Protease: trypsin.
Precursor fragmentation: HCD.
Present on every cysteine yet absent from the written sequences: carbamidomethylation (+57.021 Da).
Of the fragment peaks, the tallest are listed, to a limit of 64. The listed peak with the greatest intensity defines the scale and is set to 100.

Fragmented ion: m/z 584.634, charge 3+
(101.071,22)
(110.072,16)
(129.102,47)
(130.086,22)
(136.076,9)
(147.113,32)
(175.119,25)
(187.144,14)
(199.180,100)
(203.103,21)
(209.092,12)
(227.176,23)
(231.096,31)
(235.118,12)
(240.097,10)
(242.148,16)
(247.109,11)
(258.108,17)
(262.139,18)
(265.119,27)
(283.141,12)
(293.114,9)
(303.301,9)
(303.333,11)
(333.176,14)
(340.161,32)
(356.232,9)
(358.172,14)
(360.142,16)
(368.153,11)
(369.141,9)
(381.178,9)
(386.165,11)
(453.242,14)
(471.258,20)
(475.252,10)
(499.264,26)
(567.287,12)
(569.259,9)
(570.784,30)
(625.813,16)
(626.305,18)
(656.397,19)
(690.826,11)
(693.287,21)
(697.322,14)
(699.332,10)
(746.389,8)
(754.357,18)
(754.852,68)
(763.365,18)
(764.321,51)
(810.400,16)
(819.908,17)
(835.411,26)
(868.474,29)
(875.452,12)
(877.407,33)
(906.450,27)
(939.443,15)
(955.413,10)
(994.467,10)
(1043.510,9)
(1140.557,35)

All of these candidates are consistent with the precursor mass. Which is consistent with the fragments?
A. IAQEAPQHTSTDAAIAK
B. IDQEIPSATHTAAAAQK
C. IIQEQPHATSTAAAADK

Final answer: C, IIQEQPHATSTAAAADK.

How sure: 0.99
Ion assignments: y1 (147.113); y2 (262.139); y3 (333.176); y5 (475.252); y9 (835.411); y10 (906.450); y11 (1043.510); y12 (1140.557); y12 2+ (570.784); y14 2+ (699.332); y15 2+ (763.365); y16 2+ (819.908); b2 (227.176); y1-H2O (129.102); y1-NH3 (130.086); y13-H2O 2+ (625.813); y13-NH3 2+ (626.305); y14-NH3 2+ (690.826); y15-H2O 2+ (754.357); y15-NH3 2+ (754.852); a2 (199.180); internal PH (235.118); internal QE-H2O (240.097); internal IQ (242.148); internal QE (258.108); internal QEQ-H2O (368.153); internal QEQ (386.165); imm(Q) (101.071); imm(H) (110.072)
Looks chimeric with: TEELQTSSM[+15.9949]K [z=2] - b2 (231.096); b3 (360.142); y3 (381.178); y5 (569.259); y6 (697.322); y7 (810.400); y8 (939.443)